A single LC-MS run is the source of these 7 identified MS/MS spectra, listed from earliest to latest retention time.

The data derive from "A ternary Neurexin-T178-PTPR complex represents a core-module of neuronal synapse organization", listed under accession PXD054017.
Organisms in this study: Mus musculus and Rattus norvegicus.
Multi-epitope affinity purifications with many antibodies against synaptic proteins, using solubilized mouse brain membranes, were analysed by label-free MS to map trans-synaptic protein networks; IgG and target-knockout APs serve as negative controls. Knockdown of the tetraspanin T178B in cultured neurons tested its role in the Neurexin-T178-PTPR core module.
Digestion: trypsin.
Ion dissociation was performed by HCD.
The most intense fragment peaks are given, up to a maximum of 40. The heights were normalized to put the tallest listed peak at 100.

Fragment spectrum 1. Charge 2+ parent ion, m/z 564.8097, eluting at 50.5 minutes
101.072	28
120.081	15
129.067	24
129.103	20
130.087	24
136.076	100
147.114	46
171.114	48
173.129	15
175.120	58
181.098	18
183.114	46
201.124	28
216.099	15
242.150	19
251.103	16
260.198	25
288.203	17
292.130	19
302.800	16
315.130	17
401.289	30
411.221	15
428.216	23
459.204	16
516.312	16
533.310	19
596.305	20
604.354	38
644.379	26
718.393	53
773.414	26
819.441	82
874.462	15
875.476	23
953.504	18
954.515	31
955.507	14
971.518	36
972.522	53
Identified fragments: 101.072 [immonium Q], 129.103 [y1-H2O], 130.087 [y1-NH3], 147.114 [y1], 183.114 [a2], 260.198 [y2], 411.221 [b4], 459.204 [int(NAC(+57.02)L)], 533.310 [y4], 596.305 [b6], 604.354 [y5], 718.393 [y6], 819.441 [y7]
Top hit: (-17.03)-QVVTNAC(+57.02)LIK (prob. 0.99)

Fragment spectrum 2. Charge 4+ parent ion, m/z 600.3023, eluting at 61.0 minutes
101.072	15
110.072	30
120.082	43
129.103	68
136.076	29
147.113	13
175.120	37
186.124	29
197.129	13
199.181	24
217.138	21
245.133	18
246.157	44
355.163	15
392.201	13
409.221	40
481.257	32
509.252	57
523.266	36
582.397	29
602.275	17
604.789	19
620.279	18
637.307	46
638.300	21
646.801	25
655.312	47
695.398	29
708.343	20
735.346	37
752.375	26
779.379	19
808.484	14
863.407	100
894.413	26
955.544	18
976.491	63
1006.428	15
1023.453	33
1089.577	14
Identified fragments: 101.072 [immonium Q], 110.072 [immonium H], 120.082 [immonium F], 136.076 [immonium Y], 175.120 [y1], 186.124 [int(GK)], 197.129 [a2], 246.157 [y2], 355.163 [b3-NH3], 409.221 [y3], 481.257 [a4], 509.252 [b4], 523.266 [y4], 604.789 [y11++], 620.279 [y5-NH3], 637.307 [y5], 646.801 [y12-NH3++], 655.312 [y12++], 708.343 [y6], 735.346 [b6], 779.379 [y7], 863.407 [b7], 894.413 [y8], 976.491 [b8], 1006.428 [y9-NH3], 1023.453 [y9], 1089.577 [b9]
Top hit: (-17.03)-QLFHPEQLITGKEDAANNYAR (prob. 0.99)

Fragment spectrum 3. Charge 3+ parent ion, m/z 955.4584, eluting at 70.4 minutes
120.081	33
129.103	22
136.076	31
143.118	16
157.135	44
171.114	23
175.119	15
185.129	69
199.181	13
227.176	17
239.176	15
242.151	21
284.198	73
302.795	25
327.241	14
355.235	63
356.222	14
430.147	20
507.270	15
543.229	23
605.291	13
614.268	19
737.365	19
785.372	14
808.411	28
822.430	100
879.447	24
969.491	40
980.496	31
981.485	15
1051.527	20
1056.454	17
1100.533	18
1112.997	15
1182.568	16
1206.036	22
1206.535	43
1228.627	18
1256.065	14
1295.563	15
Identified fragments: 120.081 [immonium F], 136.076 [immonium Y], 143.118 [int(VA-CO)], 157.135 [a2], 171.114 [int(VA)], 175.119 [y1], 185.129 [b2], 284.198 [b3], 327.241 [a4], 355.235 [b4], 507.270 [y5], 822.430 [y8], 969.491 [y9], 1056.454 [y18++], 1100.533 [y10], 1112.997 [y19++], 1206.036 [y21++], 1206.535 [y21++ isotope], 1228.627 [y11]
Top hit: ALVAVGEIC(+57.02)QDYDSDKMFPAFGFGAR (prob. 0.90)

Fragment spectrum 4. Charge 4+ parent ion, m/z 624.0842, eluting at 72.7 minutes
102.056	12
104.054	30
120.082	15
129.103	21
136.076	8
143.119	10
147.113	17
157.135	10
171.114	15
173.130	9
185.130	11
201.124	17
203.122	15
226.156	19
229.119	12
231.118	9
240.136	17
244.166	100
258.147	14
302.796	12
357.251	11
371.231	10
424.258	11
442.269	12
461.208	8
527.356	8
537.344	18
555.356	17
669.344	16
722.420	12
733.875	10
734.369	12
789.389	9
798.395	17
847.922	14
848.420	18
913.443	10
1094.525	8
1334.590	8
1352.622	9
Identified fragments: 102.056 [immonium E], 104.054 [immonium M], 129.103 [y1-H2O], 143.119 [a2], 147.113 [y1], 157.135 [int(IA-CO)], 171.114 [b2], 173.130 [int(SL-CO)], 185.130 [int(IA)], 201.124 [int(SL)], 203.122 [int(MV-CO)], 226.156 [y2-H2O], 229.119 [int(VE)], 231.118 [int(MV)], 240.136 [b3-H2O], 244.166 [y2], 258.147 [b3], 357.251 [y3], 371.231 [b4], 527.356 [a6], 537.344 [b6-H2O], 555.356 [b6], 669.344 [y11++], 722.420 [y6], 733.875 [y12++], 789.389 [y13-H2O++], 798.395 [y13++], 847.922 [y14++], 848.420 [y14++ isotope], 913.443 [y15++]
Top hit: LGSLIALMVEEGEDWKHVEIPK (prob. 0.98)

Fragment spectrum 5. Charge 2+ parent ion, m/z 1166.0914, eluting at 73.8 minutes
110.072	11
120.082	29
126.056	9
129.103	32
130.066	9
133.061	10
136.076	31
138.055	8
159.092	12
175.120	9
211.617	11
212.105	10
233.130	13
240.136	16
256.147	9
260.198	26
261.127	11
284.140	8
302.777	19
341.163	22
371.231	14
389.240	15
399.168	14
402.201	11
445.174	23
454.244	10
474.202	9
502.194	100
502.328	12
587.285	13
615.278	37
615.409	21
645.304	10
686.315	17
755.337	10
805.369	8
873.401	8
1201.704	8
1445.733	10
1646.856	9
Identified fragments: 120.082 [immonium F], 260.198 [y2], 371.231 [y3-H2O], 389.240 [y3], 445.174 [b4], 474.202 [a5], 502.194 [b5], 502.328 [y4], 587.285 [a6], 615.278 [b6], 615.409 [y5], 686.315 [b7], 755.337 [b8-H2O], 1445.733 [y15]
Top hit: (-17.03)-QGEFGLASIC(+57.02)NGGGGASAVLIEKL (prob. 0.90)

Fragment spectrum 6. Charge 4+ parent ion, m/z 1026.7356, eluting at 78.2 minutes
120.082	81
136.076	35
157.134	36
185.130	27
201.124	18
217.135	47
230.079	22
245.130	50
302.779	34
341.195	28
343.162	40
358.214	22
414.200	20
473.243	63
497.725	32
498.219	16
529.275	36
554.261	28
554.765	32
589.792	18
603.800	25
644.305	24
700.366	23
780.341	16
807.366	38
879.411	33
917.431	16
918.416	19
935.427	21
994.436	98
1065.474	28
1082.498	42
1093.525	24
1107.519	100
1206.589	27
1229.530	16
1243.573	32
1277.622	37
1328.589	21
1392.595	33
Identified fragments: 120.082 [immonium F], 136.076 [immonium Y], 157.134 [int(AI-CO)], 185.130 [int(AI)], 217.135 [int(PF-CO)], 230.079 [int(ND)], 245.130 [int(PF)], 341.195 [y3], 343.162 [int(IND)], 358.214 [int(PFI)], 414.200 [int(AIND)], 473.243 [int(DPFI)], 497.725 [b9++], 529.275 [y5], 554.261 [b10++], 554.765 [b10++ isotope], 603.800 [b11++], 644.305 [y6], 700.366 [int(PFIDLN)], 780.341 [b7], 807.366 [y7], 879.411 [b8], 935.427 [y8], 994.436 [b9], 1065.474 [y9-NH3], 1082.498 [y9], 1107.519 [b10], 1206.589 [b11], 1229.530 [y10], 1277.622 [b12], 1328.589 [y11-CH4SO], 1392.595 [y11]
Top hit: AAFSC(+57.02)DKVDIVAINDPFIDLNYMVYM(+15.99)FQYDSTHGK (prob. 0.90)

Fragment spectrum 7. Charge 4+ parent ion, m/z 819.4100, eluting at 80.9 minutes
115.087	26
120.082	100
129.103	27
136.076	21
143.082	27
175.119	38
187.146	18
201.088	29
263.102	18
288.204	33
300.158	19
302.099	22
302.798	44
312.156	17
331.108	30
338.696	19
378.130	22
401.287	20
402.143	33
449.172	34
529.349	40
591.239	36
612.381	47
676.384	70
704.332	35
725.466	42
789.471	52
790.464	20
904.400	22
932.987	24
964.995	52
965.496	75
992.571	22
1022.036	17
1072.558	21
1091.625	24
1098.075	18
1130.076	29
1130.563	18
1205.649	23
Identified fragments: 115.087 [a2], 120.082 [immonium F], 136.076 [immonium Y], 143.082 [b2], 175.119 [y1], 201.088 [int(AE)], 263.102 [int(FD)], 288.204 [y2], 300.158 [int(DAI)], 302.099 [int(DDA)], 338.696 [y5++], 378.130 [int(FDD)], 401.287 [y3], 449.172 [int(AFDD)], 529.349 [y4], 591.239 [b6], 612.381 [y5-CH4SO], 676.384 [y5], 704.332 [b7], 725.466 [y6-CH4SO], 789.471 [y6], 904.400 [b9], 932.987 [y16-CH4SO++], 964.995 [y16++], 965.496 [y16++ isotope], 1205.649 [y10]
Top hit: AAFDDAIAELDTLSEESYKDSTLIM(+15.99)QLLR (prob. 0.90)